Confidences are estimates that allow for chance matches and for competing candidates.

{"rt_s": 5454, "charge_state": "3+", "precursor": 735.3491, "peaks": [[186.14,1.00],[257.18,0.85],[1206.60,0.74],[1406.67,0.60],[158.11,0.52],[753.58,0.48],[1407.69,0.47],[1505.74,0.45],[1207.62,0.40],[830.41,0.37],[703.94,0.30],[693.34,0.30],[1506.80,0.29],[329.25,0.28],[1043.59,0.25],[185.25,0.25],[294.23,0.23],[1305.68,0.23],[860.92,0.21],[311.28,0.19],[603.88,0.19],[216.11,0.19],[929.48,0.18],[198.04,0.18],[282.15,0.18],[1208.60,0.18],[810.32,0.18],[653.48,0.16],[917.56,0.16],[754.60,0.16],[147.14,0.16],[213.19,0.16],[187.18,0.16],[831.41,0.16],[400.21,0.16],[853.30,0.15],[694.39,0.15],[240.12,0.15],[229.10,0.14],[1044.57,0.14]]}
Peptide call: AGPDSAGIALYSHEDVC(nem)VFK
Confidence: possible
Other possibilities: none
Measured neutral mass: 2203.025 Da
Fragment ions:
m/z 147.14: y1 +K
m/z 294.23: y2 +F
m/z 311.28: y4²⁺ +C(nem)V
m/z 198.04: a3
m/z 400.21: a5
m/z 853.30: b10 or y14²⁺

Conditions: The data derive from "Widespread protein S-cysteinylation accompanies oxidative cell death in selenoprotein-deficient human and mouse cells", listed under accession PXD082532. Species in the dataset: Homo sapiens and Mus musculus. In situ TCA precipitation, lysis with NEM thiol blocking, acetone re-precipitation, in-gel trypsin digestion; C18 nanoLC 130-min gradient, Orbitrap Fusion Lumos with FAIMS (-40/-55/-70 V), DDA with HCD and ion-trap MS2. Proteolysis was carried out with trypsin. Fragmentation by HCD; spectra measured on Orbitrap Fusion Lumos. Fragment m/z values are accurate only to about 0.5.